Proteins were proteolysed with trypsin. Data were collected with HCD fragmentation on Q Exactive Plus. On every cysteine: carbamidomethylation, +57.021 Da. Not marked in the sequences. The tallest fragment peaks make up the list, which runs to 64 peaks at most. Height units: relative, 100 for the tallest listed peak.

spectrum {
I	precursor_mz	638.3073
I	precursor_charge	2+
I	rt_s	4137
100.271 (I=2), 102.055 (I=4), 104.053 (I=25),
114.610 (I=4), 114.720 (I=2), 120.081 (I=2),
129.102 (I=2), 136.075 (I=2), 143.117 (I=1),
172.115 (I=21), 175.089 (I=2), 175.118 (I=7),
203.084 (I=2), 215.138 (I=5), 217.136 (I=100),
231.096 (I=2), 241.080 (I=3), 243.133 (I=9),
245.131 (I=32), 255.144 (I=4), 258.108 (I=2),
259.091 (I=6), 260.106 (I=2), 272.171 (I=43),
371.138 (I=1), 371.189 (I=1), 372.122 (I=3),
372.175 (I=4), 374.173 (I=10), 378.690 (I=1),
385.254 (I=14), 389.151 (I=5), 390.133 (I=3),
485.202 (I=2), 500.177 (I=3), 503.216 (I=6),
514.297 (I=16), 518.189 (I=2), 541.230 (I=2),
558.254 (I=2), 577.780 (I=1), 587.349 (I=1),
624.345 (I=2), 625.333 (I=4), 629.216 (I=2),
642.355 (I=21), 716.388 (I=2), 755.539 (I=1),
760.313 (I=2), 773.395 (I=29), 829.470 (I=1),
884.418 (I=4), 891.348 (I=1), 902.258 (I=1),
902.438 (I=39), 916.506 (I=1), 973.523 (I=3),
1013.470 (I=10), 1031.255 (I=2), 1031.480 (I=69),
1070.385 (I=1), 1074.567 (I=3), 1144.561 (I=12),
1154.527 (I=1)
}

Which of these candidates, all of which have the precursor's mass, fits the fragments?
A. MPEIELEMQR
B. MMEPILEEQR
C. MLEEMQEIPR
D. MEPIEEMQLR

Which one? C, MLEEMQEIPR.

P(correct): 99%
Labelled peaks:
m/z 102.055: immonium E
m/z 104.053: immonium M
m/z 175.118: y1
m/z 215.138: int(LE-CO)
m/z 217.136: a2
m/z 231.096: int(EE-CO)
m/z 241.080: int(EE-H2O)
m/z 243.133: int(LE)
m/z 245.131: b2
m/z 255.144: y2-NH3
m/z 258.108: int(QE)
m/z 259.091: int(EE)
m/z 260.106: int(MQ)
m/z 272.171: y2
m/z 371.189: int(QEI)
m/z 372.122: int(EEM-H2O)
m/z 372.175: int(LEE)
m/z 374.173: b3
m/z 378.690: y6-NH3++
m/z 385.254: y3
m/z 390.133: int(EEM)
m/z 485.202: b4-H2O
m/z 503.216: b4
m/z 514.297: y4
m/z 518.189: int(EEMQ)
m/z 624.345: y5-H2O
m/z 625.333: y5-NH3
m/z 642.355: y5
m/z 773.395: y6
m/z 884.418: y7-H2O
m/z 891.348: b7
m/z 902.438: y7
m/z 1013.470: y8-H2O
m/z 1031.480: y8
m/z 1144.561: y9